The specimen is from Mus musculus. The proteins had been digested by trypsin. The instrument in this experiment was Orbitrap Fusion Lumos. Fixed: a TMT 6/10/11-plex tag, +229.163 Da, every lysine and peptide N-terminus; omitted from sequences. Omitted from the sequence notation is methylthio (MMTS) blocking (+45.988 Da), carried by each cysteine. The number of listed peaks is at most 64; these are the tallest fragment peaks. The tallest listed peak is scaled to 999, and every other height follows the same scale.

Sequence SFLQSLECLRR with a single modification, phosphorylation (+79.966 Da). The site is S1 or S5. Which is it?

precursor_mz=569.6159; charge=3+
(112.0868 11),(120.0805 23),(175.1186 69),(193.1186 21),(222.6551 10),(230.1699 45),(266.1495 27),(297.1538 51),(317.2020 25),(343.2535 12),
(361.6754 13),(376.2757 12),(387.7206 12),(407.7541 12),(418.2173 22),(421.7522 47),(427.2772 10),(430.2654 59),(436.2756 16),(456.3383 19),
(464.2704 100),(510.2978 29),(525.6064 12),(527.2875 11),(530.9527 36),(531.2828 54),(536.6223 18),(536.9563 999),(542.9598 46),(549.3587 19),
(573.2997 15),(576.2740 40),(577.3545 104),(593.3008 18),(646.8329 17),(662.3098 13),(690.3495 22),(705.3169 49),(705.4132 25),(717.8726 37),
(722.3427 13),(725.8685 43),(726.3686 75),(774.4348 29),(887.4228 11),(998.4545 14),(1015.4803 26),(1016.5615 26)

The site is S5: SFLQS(ph)LECLRR. b(1)+ at 317.2020, b(2)+ at 464.2704 and b(3)+ at 577.3545: consistent with S5, not with S1.

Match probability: 99%
Ions assigned: 112.09 = imm. R-NH3 | 120.08 = imm. F | 175.12 = y(1)+ | 222.66 = y(3)++ | 230.17 = whole tag | 297.15 = y(4)++ | 317.20 = b(1)+ | 361.68 = y(5)++ | 418.22 = y(6)++ | 427.28 = y(3)-NH3+ | 436.28 = a(2)+ | 464.27 = b(2)+ | 536.96 = parent-H3PO4+++ | 549.36 = a(3)+ | 573.30 = y(9)-H3PO4++ | 576.27 = y(4)-NH3+ | 577.35 = b(3)+ | 593.30 = y(4)+ | 646.83 = y(10)-H3PO4++ | 705.32 = y(5)-NH3+ | 705.41 = b(4)+ | 717.87 = b(10)-H3PO4++ | 722.34 = y(5)+ | 774.43 = b(5)-H3PO4+ | 1016.56 = b(7)-H3PO4+